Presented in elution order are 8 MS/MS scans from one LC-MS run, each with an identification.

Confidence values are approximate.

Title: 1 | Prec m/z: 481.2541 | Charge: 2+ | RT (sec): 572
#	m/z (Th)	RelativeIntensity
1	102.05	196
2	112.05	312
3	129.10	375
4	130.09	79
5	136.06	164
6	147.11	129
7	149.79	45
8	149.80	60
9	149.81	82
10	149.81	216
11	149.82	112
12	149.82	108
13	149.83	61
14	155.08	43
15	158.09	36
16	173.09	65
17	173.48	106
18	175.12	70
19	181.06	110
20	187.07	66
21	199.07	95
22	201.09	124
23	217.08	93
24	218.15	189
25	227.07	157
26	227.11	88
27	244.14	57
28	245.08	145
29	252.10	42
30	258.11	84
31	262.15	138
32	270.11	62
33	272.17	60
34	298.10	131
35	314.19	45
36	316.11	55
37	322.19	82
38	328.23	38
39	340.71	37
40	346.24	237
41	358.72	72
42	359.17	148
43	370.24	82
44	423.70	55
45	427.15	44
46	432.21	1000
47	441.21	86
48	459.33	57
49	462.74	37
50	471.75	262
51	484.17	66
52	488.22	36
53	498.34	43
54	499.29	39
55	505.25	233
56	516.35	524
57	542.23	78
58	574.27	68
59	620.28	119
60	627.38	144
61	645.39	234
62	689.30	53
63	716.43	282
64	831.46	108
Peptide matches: {"EDAEGIKAK picked at isotope +1": "99%"}
Bond coverage: 8 of 8
Species: Alicyclobacillus acidoterrestris
Peak annotations:
  147.11 y1
  218.15 y2
  346.24 y3
  459.33 y4
  516.35 y5
  645.39 y6
  716.43 y7
  358.72 y7²⁺
  831.46 y8
  245.08 b2
  316.11 b3
  129.10 y1-H2O
  130.09 y1-NH3
  328.23 y3-H2O
  627.38 y6-H2O
  314.19 y6-H2O²⁺
  227.07 b2-H2O
  298.10 b3-H2O
  427.15 b4-H2O
  484.17 b5-H2O
  102.05 a1
  217.08 a2
  471.75 parent-H2O²⁺
  258.11 int. AEG
  370.24 int. GIKA

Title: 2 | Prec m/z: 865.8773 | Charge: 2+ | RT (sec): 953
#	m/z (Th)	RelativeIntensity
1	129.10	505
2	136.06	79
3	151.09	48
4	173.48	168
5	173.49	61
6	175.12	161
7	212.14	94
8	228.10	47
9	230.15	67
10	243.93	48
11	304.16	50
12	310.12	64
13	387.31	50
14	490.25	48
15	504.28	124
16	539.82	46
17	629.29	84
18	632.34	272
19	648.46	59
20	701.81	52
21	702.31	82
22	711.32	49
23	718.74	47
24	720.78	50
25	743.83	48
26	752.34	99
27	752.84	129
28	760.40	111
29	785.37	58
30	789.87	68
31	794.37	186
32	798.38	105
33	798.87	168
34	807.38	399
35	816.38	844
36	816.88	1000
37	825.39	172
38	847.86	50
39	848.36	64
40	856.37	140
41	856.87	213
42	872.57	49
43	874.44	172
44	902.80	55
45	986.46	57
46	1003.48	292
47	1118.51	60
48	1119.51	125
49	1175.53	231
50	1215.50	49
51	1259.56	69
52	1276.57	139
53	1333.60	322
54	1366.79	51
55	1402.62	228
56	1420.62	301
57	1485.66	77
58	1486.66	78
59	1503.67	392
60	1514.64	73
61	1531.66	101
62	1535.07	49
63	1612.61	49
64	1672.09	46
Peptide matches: {"KTS[Phospho]GTGDENQGASLER picked at isotope +1": "95%"}
Bond coverage: 12 of 15
Species: Alicyclobacillus acidoterrestris
Peak annotations:
  175.12 y1
  304.16 y2
  504.28 y4
  632.34 y6
  760.40 y7
  874.44 y8
  1003.48 y9
  1118.51 y10
  1175.53 y11
  1276.57 y12
  1333.60 y13
  230.15 b2
  986.46 y9-NH3
  1402.62 y14-H3PO4
  701.81 y14-H3PO4²⁺
  1503.67 y15-H3PO4
  752.34 y15-H3PO4²⁺
  212.14 b2-H2O
  629.29 b7-H3PO4
  816.38 parent-H3PO4²⁺
  856.37 parent-H2O²⁺
  856.87 parent-NH3²⁺
  702.31 y14-H3PO4²⁺+i
  752.84 y15-H3PO4²⁺+i
  816.88 parent-H3PO4²⁺+i
  1119.51 y10+i

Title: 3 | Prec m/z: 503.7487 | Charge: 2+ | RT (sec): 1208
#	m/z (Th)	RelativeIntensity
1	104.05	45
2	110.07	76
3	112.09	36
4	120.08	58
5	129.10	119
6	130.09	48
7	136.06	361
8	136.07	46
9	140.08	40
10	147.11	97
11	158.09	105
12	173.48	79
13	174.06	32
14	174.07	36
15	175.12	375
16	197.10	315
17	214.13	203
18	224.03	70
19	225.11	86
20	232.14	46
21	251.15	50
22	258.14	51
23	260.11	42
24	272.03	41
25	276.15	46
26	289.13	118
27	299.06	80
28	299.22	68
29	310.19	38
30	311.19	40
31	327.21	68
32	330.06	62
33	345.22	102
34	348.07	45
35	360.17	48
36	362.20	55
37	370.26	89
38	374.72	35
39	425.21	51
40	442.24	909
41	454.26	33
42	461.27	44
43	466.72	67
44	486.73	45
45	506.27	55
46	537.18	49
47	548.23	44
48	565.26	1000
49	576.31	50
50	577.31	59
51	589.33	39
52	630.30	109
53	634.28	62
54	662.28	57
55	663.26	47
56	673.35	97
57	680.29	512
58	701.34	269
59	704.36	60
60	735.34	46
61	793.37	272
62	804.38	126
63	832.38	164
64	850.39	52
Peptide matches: {"GRLN[Deamidated]GMAMR": "99%"}
Precursor mass error: -1.9 ppm
Bond coverage: 6 of 8
Species: Alicyclobacillus acidoterrestris
Peak annotations:
  175.12 y1
  565.26 y5
  680.29 y6
  793.37 y7
  214.13 b2
  327.21 b3
  442.24 b4
  630.30 b6
  701.34 b7
  832.38 b8
  158.09 y1-NH3
  289.13 y2-NH3
  360.17 y3-NH3
  548.23 y5-NH3
  663.26 y6-NH3
  466.72 y8-NH3²⁺
  197.10 b2-NH3
  310.19 b3-NH3
  425.21 b4-NH3
  299.22 a3
  673.35 a7
  804.38 a8
  260.11 int. GMA
  104.05 immonium M
  112.09 immonium R-NH3

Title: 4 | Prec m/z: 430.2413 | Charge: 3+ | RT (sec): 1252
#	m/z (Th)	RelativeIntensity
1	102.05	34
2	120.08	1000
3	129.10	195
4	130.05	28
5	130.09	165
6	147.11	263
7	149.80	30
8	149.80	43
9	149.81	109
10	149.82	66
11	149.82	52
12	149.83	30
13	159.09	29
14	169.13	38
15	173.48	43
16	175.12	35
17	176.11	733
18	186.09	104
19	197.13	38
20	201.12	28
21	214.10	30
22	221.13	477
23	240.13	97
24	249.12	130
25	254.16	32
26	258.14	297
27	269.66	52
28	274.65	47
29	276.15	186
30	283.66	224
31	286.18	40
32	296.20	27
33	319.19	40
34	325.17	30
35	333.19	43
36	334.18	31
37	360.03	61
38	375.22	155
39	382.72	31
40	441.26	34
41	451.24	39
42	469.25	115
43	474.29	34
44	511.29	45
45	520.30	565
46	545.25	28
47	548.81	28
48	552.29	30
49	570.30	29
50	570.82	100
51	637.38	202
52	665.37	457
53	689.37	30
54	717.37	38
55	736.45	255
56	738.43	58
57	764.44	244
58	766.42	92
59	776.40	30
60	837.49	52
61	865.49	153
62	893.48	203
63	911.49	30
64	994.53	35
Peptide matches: {"FTPRAGSPVVEK picked at isotope +1": "99%"}
Bond coverage: 7 of 11
Species: Alicyclobacillus acidoterrestris
Peak annotations:
  147.11 y1
  276.15 y2
  375.22 y3
  474.29 y4
  286.18 y5²⁺
  520.30 y10²⁺
  570.82 y11²⁺
  249.12 b2
  717.37 b7
  129.10 y1-H2O
  130.09 y1-NH3
  258.14 y2-H2O
  511.29 y10-H2O²⁺
  221.13 a2
  689.37 a7
  169.13 int. PV-CO
  197.13 int. PV
  254.16 int. PR
  296.20 int. PVV
  469.25 int. PRAGS
  102.05 immonium E
  120.08 immonium F

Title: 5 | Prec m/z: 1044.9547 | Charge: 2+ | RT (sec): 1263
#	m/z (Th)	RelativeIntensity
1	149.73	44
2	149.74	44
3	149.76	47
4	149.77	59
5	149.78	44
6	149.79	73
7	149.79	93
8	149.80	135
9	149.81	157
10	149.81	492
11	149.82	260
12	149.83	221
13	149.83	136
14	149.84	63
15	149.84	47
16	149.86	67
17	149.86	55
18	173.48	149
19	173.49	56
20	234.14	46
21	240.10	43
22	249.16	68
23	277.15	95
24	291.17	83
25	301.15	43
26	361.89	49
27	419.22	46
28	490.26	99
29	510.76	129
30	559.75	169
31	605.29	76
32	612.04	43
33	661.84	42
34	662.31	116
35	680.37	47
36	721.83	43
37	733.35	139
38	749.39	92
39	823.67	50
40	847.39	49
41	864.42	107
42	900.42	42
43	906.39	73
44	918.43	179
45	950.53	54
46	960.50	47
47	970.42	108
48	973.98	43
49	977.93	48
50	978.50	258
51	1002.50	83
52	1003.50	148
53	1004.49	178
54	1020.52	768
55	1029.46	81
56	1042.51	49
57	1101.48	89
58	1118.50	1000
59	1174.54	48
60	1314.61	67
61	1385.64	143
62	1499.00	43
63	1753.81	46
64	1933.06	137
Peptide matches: {"LYEQAAS[Phospho]AQQGQAGDAGAGSK picked at isotope +1": "99%"}
Bond coverage: 10 of 20
Species: Alicyclobacillus acidoterrestris
Peak annotations:
  234.14 y2
  291.17 y3
  419.22 y5
  490.26 y6
  662.31 y8
  733.35 y9
  918.43 y11
  1174.54 y13
  277.15 b2
  605.29 b5
  900.42 y11-H2O
  1029.46 y12-NH3
  1314.61 y15-H3PO4
  1385.64 b14-H3PO4
  249.16 a2

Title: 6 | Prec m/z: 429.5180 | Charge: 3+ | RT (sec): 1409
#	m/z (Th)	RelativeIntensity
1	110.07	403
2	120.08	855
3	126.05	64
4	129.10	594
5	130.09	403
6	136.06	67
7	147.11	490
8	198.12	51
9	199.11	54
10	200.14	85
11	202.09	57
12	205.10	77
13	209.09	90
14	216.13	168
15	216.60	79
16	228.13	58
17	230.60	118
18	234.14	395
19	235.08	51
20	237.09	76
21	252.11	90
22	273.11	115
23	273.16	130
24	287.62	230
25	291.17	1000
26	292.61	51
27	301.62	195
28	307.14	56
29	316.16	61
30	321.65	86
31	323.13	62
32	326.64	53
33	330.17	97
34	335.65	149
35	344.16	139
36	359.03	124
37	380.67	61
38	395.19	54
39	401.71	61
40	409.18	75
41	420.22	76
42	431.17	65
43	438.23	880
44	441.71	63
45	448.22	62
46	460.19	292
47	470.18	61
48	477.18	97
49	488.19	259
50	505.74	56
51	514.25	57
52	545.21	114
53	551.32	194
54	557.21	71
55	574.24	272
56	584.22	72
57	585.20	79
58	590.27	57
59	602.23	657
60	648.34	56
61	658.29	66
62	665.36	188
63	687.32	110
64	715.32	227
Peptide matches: {"MGT[Phospho]NHNLFGSK picked at isotope +1": "98%"}
Bond coverage: 7 of 10
Species: Alicyclobacillus acidoterrestris
Peak annotations:
  147.11 y1
  234.14 y2
  291.17 y3
  438.23 y4
  551.32 y5
  665.36 y6
  401.71 y7²⁺
  129.10 y1-H2O
  130.09 y1-NH3
  216.13 y2-H2O
  273.16 y3-H2O
  420.22 y4-H2O
  648.34 y6-NH3
  200.14 int. NL-CO
  205.10 int. FG
  228.13 int. NL
  252.11 int. NH
  110.07 immonium H
  120.08 immonium F

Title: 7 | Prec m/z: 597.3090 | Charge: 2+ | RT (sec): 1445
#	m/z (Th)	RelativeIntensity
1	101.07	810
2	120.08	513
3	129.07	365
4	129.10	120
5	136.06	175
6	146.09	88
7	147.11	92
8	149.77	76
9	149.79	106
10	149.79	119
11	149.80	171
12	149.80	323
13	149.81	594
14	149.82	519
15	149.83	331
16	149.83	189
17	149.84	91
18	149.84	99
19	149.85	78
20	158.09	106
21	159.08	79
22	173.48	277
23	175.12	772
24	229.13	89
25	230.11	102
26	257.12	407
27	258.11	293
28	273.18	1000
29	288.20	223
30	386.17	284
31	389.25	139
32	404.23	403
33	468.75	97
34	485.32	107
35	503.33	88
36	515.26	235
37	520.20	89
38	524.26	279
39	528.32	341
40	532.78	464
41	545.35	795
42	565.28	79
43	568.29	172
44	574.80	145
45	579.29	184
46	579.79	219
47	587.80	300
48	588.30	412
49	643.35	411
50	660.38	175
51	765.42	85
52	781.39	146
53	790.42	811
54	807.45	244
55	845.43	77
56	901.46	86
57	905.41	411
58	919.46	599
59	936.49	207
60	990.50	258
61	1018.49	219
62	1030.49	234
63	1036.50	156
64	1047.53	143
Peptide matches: {"GAQEFDTRIR picked at isotope +1": "99%"}
Bond coverage: 8 of 9
Species: Alicyclobacillus acidoterrestris
Peak annotations:
  175.12 y1
  288.20 y2
  545.35 y4
  660.38 y5
  807.45 y6
  404.23 y6²⁺
  936.49 y7
  468.75 y7²⁺
  532.78 y8²⁺
  568.29 y9²⁺
  129.07 b2
  257.12 b3
  386.17 b4
  905.41 b8
  1018.49 b9
  158.09 y1-NH3
  528.32 y4-NH3
  643.35 y5-NH3
  790.42 y6-NH3
  919.46 y7-NH3
  1047.53 y8-NH3
  524.26 y8-NH3²⁺
  101.07 a2
  229.13 a3
  990.50 a9
  587.80 parent-H2O²⁺
  588.30 parent-NH3²⁺
  230.11 int. QE-CO
  258.11 int. QE
  520.20 int. QEFD
  120.08 immonium F

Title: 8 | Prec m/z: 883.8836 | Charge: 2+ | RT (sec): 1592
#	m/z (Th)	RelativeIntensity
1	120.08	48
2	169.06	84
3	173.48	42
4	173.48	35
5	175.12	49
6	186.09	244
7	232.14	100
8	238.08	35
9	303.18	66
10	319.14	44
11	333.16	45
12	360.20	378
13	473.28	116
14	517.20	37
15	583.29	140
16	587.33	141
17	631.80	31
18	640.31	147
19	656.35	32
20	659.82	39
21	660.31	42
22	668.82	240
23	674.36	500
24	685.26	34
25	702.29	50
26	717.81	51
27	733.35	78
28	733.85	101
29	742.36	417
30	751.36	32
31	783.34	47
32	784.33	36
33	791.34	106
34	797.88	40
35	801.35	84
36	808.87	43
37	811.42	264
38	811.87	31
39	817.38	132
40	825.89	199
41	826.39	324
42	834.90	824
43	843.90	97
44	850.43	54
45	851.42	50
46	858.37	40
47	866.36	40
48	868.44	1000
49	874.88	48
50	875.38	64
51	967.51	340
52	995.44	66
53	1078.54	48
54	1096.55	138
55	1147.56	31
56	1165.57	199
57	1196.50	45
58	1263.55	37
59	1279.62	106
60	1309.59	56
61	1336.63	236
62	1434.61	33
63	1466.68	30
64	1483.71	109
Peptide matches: {"GQFGNS[Phospho]EVGHSNIGAGR": "99%"}
Precursor mass error: -0.4 ppm
Bond coverage: 14 of 16
Species: Alicyclobacillus acidoterrestris
Peak annotations:
  175.12 y1
  232.14 y2
  303.18 y3
  360.20 y4
  473.28 y5
  587.33 y6
  674.36 y7
  811.42 y8
  868.44 y9
  967.51 y10
  1096.55 y11
  1263.55 y12
  1434.61 y14
  717.81 y14²⁺
  791.34 y15²⁺
  186.09 b2
  333.16 b3
  656.35 y7-H2O
  850.43 y9-H2O
  851.42 y9-NH3
  1078.54 y11-H2O
  1165.57 y12-H3PO4
  583.29 y12-H3PO4²⁺
  1279.62 y13-H3PO4
  640.31 y13-H3PO4²⁺
  1336.63 y14-H3PO4
  668.82 y14-H3PO4²⁺
  1483.71 y15-H3PO4
  742.36 y15-H3PO4²⁺
  169.06 b2-NH3
  702.29 b7-H3PO4
  801.35 b8-H3PO4
  858.37 b9-H3PO4
  995.44 b10-H3PO4
  1196.50 b12-H3PO4
  1309.59 b13-H3PO4
  834.90 parent-H3PO4²⁺
  874.88 parent-H2O²⁺
  875.38 parent-NH3²⁺
  319.14 int. FGN
  120.08 immonium F

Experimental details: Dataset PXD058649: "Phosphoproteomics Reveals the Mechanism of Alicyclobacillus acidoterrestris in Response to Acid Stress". Sample origin: Alicyclobacillus acidoterrestris. The sample: material: cells; medium: AAM medium. Proteins were digested with trypsin. Fragmentation by HCD; spectra measured on Q Exactive HF.